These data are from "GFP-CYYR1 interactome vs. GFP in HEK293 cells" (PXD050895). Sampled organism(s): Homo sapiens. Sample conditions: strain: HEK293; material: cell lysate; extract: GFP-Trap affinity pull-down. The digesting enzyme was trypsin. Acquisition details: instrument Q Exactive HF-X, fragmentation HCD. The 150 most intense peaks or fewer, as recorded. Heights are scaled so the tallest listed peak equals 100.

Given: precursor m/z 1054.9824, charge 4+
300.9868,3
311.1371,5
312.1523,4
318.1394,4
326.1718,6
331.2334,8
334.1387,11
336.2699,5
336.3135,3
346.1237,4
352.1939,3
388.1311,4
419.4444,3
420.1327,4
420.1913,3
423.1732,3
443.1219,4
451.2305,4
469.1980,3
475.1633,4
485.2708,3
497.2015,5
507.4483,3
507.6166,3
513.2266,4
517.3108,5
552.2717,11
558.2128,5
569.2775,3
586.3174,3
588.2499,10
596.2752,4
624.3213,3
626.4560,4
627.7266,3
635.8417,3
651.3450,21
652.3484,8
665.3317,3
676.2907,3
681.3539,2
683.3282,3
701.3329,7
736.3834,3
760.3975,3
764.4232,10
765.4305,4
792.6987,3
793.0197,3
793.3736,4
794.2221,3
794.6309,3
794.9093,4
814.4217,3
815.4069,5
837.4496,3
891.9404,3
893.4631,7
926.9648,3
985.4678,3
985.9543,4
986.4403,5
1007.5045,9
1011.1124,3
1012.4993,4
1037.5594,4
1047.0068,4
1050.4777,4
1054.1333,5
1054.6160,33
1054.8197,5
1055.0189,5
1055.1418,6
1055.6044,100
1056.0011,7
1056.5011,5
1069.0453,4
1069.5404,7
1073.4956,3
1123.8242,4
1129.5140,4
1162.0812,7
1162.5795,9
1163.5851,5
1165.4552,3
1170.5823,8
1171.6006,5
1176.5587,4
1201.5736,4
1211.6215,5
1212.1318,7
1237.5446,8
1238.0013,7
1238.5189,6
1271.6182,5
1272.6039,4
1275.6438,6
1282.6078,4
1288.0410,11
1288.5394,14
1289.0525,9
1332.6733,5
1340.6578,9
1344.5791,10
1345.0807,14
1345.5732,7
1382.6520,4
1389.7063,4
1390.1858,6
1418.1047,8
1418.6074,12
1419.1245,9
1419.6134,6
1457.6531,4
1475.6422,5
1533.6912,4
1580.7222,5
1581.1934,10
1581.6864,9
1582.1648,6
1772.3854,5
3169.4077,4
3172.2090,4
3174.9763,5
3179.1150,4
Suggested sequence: LSEEEILENPDLFLTSEATDYGRQLHDDYFYHDEL, fairly confident, 90%
Elemental formula: C188H270N44O67; Precursor mass error: -1.6 ppm; Share of listed intensity explained: 18%; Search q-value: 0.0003; Protein: Reticulocalbin-2 (RCN2, Q14257); Position in protein: 283-317; Observed mass: 4215.900 Da; Residues the ladder does not order: L1-E5, E8-N9, P10-L12, S16-E17, A18-D20, Y21-D28, Y29-F30, H32-L35
Fragment matches: 1288.5394 y21(2+) M+1, 1345.0807 y22(2+) M+1, 1418.6074 y23(2+) M+1, 1288.0410 y21(2+), 1344.5791 y22(2+), 588.2499 b5, 1237.5446 y20(2+), 1418.1047 y23(2+), 701.3329 b6, 1345.5732 y22(2+) M+2, 1580.7222 y26(2+), 986.4403 y7, 985.9543 y15(2+), 312.1523 b3-H2O, 1129.5140 y18(2+), 1382.6520 b12, 1050.4777 parent-H2O(4+), 513.2266 y4, 814.4217 b7, 683.3282 b6-H2O, 676.2907 y5